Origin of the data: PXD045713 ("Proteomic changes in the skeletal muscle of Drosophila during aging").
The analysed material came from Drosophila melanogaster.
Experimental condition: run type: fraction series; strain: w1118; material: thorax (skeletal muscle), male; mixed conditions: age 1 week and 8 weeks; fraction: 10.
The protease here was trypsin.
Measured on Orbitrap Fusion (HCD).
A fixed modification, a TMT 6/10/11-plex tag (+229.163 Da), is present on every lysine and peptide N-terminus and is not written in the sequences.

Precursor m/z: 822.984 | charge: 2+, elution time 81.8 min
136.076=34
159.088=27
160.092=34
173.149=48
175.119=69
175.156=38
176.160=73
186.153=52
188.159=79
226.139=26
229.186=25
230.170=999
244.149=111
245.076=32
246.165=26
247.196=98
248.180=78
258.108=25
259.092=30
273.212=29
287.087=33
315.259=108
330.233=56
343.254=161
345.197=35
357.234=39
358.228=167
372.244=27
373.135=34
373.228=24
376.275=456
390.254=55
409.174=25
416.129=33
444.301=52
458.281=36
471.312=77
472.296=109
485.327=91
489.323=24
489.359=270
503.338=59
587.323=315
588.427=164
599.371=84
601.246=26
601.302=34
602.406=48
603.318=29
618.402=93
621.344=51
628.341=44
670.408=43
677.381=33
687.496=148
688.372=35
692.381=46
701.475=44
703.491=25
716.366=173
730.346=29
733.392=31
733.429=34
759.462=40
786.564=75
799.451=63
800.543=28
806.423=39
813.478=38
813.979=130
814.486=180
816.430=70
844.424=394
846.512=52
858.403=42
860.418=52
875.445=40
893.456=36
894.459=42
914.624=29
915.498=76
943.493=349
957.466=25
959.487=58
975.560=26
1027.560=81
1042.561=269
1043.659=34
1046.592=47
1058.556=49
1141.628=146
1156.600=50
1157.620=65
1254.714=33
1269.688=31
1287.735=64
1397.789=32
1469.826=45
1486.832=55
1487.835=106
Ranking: {"QLQAELDELK": "99%"}
Theoretical neutral mass: 1643.9500 Da | Share of listed intensity explained: 36% | Bonds covered: 9 of 9 | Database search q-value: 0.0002 | Source protein: LD23155p (Rbpn-5, Q9W2M0) | Position in protein: 70-79 | Species: Drosophila melanogaster
Fragment matches:
ion	m/z
cleaved tag	230.170
y1	376.275
y2	489.359
parent-18(2+) iso1	814.486
b1	358.228
parent-18(2+)	813.979
y3	618.402
b3	599.371
b7	1027.560
b2	471.312
y8-17	1157.620
y9	1287.735
b5	799.451
a1	330.233
y5	846.512
b8	1156.600
y7	1046.592
b4	670.408
y4	733.429
b9	1269.688
y6	975.560